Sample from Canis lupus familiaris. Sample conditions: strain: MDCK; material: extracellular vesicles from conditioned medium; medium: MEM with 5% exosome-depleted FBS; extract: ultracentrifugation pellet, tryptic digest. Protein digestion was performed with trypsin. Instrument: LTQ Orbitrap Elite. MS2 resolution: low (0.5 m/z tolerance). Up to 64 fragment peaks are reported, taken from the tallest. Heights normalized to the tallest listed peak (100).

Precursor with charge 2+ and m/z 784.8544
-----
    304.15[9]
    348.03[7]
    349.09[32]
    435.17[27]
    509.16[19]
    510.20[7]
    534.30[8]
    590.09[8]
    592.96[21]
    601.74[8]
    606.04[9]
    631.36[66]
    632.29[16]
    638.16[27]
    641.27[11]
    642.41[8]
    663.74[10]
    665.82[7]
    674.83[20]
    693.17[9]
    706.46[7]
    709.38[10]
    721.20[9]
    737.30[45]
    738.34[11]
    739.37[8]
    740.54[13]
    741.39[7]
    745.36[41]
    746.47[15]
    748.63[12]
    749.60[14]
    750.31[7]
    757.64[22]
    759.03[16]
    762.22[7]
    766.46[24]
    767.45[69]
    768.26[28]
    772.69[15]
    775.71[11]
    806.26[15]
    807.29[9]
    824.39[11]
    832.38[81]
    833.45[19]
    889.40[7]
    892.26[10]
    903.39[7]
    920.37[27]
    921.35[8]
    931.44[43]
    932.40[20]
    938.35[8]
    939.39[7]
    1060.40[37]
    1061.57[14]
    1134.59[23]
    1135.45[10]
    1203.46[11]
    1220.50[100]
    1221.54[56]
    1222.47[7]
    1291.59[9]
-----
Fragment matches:
y3	348.03
b2	349.09
y4	435.17
b3	509.16
b3 iso1	510.20
y5	534.30
y11-H2O^2+	601.74
y6	631.36
y6 iso1	632.29
b4	638.16
y12-H2O^2+	665.82
y12^2+	674.83
b5	737.30
b5 iso1	738.34
y7	745.36
y7 iso1	746.47
prec-H2O^2+	775.71
b6-H2O	806.26
b6	824.39
y8	832.38
y8 iso1	833.45
b7-H2O	920.37
y9	931.44
y9 iso1	932.40
b7	938.35
y10	1060.40
y10 iso1	1061.57
b9	1134.59
b9 iso1	1135.45
b10-H2O or y11-NH3	1203.46
y11	1220.50
Candidates, best first:
1) (cam)-YQC(cam)EVSNPVSSNK	90%
Monoisotopic mass: 1567.6937 Da | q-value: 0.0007 | Source protein: CEA cell adhesion molecule 1 (CEACAM1, A0A8P0NP57) | Taxon: Canis lupus | Observed mass: 1567.694 Da | Order not fixed by the main ion series: S11-K13